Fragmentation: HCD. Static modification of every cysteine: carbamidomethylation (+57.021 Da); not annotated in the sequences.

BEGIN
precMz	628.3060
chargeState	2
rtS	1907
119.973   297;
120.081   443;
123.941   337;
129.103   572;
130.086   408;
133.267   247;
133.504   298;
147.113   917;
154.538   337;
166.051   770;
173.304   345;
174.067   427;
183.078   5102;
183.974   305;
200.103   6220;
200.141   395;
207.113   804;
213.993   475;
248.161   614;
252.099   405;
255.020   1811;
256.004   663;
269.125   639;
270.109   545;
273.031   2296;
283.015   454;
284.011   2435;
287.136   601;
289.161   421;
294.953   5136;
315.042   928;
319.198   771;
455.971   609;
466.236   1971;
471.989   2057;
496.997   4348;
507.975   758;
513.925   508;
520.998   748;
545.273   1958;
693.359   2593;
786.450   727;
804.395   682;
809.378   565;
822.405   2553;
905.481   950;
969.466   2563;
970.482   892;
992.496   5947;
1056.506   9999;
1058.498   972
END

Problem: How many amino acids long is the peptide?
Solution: Number of residues: 11.

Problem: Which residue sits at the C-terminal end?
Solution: K (lysine).

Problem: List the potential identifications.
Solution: AQSFENLM(ox)ATK
Chance of being right: 0.99

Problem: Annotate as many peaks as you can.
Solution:
ion	m/z
imm(F)	120.08
y1-H2O	129.10
y1-NH3	130.09
y1	147.11
b2-NH3	183.08
b2	200.10
y2	248.16
b3-H2O	269.13
b3-NH3	270.11
b3	287.14
y3	319.20
y4	466.24
y6	693.36
y7-H2O	804.40
y7	822.41
y8-CH4SO	905.48
y8	969.47
y9	1056.51

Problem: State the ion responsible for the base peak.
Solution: The ion at m/z 1056.506 is y9, corresponding to the last 9 residues (SFENLMATK), charge 1+.

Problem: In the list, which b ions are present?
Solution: b2 and b3.

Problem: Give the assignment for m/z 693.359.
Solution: The peak at m/z 693.359 is y6: the last 6 residues (NLMATK), charge 1+.